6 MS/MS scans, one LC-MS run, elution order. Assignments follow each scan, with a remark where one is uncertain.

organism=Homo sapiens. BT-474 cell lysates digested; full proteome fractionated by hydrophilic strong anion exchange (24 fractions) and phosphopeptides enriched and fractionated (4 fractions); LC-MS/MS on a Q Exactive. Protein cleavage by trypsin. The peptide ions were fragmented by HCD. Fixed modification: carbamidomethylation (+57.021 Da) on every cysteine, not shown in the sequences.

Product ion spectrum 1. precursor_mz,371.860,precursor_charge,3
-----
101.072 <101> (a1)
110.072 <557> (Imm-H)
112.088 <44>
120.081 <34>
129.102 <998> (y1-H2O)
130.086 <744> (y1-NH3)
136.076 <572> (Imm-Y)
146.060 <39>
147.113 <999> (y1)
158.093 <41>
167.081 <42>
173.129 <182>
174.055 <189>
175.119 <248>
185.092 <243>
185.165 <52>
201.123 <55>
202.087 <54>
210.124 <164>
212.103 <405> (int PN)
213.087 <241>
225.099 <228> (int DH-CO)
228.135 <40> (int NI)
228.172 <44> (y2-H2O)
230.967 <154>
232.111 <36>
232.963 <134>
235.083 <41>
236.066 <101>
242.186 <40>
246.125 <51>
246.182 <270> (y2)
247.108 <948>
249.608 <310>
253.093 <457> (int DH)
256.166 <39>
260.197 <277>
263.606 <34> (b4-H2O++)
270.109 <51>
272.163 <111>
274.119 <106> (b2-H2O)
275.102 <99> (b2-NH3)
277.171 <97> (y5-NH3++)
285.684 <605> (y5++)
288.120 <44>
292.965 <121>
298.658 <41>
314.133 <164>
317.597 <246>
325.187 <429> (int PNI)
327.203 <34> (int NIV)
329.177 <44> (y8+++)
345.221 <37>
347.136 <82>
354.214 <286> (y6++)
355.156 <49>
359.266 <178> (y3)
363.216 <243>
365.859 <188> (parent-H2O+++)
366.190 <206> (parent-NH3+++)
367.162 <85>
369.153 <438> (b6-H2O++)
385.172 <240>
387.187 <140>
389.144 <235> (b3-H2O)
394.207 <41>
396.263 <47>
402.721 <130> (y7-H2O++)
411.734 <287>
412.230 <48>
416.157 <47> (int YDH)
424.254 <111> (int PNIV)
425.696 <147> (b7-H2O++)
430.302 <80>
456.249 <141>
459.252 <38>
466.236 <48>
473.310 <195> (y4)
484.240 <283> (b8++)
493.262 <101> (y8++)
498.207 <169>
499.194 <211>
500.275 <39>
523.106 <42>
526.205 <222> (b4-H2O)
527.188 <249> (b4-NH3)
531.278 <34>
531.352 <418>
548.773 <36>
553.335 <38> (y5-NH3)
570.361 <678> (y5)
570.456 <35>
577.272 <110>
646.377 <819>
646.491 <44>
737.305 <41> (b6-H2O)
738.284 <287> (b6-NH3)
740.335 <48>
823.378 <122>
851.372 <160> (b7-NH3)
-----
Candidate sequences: {"QYDHPNIVK": "99%"}
Backbone bonds with an ion: 7 of 8

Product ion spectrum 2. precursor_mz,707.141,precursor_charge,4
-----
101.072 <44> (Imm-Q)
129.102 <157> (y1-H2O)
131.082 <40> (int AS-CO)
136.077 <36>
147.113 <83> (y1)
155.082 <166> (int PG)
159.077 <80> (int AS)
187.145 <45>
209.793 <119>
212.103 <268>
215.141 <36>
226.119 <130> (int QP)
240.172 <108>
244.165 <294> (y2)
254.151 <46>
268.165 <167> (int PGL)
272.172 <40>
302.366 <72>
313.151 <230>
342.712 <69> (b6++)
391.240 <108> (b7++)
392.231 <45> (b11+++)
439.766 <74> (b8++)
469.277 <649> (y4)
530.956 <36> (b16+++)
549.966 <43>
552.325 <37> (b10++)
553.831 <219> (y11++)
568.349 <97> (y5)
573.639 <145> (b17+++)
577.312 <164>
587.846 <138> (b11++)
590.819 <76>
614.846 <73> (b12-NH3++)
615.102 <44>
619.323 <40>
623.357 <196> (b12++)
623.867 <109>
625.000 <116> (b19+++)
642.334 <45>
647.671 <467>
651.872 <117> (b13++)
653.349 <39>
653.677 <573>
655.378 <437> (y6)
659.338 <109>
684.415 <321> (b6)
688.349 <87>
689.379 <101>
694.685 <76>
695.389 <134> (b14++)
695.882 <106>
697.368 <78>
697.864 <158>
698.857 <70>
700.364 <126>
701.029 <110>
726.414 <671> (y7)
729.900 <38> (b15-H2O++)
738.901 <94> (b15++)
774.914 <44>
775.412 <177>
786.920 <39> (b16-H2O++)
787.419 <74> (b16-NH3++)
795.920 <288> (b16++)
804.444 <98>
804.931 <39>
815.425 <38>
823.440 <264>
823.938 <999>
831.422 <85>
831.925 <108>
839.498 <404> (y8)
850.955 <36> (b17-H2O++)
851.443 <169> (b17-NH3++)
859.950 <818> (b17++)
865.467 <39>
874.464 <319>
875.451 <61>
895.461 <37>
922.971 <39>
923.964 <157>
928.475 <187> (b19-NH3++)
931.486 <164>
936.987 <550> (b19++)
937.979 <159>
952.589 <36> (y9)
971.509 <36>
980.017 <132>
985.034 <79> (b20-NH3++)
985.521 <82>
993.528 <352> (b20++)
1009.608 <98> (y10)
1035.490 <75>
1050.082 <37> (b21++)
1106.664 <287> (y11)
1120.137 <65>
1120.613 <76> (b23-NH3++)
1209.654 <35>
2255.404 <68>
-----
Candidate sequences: {"KRATVQPPPQAAGSSNQPGLLASVPQPK with an M+1 precursor": "90%"}
Backbone bonds with an ion: 20 of 27

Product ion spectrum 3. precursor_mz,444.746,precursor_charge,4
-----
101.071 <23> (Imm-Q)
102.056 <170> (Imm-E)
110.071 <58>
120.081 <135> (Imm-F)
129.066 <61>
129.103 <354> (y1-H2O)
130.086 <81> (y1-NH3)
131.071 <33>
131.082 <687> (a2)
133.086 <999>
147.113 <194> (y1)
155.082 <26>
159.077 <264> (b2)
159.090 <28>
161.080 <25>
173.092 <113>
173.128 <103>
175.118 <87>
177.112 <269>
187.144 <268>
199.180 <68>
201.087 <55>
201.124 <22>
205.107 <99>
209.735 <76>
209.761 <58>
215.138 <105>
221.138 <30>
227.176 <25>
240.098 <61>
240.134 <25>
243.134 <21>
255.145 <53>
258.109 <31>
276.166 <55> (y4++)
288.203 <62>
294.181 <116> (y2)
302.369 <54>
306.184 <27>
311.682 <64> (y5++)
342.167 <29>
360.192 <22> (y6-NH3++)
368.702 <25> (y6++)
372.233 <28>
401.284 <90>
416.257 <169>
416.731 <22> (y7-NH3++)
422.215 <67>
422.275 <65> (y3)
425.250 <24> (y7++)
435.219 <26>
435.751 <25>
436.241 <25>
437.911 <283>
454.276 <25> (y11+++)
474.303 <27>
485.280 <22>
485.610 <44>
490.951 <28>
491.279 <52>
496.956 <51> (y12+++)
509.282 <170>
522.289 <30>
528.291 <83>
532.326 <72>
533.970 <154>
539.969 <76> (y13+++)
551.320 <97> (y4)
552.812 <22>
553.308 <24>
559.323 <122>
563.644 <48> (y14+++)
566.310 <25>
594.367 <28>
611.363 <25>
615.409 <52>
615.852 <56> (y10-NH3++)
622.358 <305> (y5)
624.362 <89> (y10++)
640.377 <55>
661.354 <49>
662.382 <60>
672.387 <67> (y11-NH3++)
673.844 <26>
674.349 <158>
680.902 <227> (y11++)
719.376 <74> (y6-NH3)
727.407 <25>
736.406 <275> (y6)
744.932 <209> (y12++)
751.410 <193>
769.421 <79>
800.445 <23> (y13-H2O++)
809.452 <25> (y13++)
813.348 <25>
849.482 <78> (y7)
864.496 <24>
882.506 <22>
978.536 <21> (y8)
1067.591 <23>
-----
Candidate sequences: {"SAEQLRIELNAEKFK": "99%"}
Backbone bonds with an ion: 13 of 14

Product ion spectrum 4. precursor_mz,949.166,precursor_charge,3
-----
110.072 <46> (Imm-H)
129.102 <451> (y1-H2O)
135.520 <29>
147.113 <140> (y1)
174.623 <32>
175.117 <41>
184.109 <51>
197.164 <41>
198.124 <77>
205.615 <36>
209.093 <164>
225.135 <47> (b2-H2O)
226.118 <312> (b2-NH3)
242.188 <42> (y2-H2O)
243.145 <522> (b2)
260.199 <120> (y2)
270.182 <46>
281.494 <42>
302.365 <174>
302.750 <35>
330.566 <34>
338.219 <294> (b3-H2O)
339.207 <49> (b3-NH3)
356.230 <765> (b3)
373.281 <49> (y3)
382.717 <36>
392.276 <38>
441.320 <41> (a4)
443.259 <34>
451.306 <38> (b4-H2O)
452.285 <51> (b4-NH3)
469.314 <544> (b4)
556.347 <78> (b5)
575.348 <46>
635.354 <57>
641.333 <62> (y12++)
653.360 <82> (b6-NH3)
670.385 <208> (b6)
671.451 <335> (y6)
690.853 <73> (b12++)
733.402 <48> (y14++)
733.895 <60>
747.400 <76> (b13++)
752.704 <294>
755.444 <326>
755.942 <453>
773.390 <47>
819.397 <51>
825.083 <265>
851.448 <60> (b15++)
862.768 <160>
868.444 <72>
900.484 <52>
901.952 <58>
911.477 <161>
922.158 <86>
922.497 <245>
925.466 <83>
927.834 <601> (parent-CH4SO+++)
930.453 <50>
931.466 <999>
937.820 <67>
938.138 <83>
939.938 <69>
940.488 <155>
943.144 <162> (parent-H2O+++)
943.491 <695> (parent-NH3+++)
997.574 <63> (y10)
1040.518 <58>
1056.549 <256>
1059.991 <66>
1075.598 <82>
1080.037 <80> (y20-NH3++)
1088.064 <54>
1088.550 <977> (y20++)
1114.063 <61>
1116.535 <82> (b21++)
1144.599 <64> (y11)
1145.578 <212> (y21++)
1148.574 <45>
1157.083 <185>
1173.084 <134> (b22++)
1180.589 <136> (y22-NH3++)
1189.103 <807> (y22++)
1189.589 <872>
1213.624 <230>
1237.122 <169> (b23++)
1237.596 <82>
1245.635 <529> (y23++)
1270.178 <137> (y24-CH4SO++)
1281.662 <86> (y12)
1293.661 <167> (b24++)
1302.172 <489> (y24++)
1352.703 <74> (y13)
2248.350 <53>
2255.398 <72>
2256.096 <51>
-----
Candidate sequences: {"NKLISNPTNFNHIAHM[Oxidation]GPGDGIQILK": "99%"}
Backbone bonds with an ion: 16 of 25

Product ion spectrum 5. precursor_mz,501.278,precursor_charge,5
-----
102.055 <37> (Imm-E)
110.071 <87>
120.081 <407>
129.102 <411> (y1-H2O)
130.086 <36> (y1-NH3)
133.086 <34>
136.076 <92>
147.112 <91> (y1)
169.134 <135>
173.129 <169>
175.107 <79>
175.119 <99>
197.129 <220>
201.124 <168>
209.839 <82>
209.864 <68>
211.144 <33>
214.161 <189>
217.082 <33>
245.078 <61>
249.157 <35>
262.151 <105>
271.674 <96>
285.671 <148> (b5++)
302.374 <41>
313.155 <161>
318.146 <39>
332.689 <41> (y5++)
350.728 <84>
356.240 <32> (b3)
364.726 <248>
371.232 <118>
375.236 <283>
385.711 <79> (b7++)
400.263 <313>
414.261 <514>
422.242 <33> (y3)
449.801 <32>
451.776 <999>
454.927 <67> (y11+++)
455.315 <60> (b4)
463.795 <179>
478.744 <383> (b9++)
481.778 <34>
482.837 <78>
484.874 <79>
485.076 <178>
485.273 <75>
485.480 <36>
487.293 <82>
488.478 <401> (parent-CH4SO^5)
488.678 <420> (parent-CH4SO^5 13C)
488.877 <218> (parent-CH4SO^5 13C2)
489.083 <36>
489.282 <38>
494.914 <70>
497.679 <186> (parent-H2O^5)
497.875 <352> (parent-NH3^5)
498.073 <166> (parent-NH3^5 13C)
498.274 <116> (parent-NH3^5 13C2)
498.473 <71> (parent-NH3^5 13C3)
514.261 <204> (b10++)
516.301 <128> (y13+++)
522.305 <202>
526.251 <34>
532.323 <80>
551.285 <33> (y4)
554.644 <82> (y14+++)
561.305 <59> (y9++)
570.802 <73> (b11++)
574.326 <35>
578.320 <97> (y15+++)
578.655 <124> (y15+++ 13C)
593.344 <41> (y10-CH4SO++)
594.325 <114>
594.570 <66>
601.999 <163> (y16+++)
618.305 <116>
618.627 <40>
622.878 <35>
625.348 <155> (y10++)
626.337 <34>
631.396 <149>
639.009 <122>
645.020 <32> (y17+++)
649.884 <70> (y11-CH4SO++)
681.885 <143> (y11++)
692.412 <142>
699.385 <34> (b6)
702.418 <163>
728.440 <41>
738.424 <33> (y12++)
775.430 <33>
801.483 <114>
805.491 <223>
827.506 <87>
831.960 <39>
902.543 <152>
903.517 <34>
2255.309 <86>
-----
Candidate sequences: {"RKAVDEAADALLKAKEELEKM[Oxidation]K": "99%"}
Backbone bonds with an ion: 15 of 21

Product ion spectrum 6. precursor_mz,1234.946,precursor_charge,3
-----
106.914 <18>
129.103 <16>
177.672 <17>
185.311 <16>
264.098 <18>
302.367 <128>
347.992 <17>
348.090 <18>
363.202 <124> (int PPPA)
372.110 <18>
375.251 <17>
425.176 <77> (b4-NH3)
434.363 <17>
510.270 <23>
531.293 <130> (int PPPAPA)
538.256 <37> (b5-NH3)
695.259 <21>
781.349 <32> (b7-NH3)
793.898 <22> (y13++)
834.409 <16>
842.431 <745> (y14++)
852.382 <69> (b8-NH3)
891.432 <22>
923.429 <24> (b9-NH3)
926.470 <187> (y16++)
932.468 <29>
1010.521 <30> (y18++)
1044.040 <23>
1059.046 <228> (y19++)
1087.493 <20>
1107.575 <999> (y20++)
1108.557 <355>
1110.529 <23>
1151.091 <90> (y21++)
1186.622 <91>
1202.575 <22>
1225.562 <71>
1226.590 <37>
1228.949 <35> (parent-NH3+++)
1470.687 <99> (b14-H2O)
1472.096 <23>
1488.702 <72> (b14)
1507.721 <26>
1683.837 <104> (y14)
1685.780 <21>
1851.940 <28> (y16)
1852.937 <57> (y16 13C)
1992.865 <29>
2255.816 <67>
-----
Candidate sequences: {"QQQGLQDAAFSNLSPPPAPAPPCTDLDLHYLALR with an M+1 precursor": "50%"}